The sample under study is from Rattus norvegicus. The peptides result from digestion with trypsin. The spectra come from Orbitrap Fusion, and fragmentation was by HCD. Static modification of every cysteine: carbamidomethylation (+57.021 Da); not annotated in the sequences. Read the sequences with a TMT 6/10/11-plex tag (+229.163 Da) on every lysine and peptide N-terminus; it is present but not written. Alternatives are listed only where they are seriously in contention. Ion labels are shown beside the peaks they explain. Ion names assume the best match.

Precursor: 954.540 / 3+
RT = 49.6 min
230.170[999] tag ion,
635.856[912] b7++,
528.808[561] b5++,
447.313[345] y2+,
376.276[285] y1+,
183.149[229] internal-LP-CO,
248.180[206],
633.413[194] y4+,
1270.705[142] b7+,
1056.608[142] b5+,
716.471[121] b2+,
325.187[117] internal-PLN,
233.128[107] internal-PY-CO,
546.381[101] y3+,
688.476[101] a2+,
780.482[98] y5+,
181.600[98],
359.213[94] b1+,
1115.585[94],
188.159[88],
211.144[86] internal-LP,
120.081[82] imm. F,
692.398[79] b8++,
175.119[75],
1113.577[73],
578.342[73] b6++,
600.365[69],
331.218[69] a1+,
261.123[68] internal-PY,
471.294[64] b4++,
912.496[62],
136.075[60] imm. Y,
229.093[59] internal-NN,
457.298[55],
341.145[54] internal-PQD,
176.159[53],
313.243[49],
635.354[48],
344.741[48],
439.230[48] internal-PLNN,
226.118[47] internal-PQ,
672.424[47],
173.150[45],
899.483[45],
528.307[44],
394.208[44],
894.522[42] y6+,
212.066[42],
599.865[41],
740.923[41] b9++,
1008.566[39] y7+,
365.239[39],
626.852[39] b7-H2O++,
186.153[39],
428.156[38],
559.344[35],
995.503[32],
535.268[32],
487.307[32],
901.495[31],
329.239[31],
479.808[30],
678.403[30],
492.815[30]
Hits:
* EKPQDVDLPYPLNNFSVAK (prob. 0.99)
Elemental formula: C123[13C]12H212N27[15N]3O37 | Calculated mass: 2860.5943 Da | Intensity explained: 76% | Bond coverage: 15 of 18 | Source protein: RAC-gamma serine/threonine-protein kinase (Akt3, Q63484) | Protein's organism: Rattus norvegicus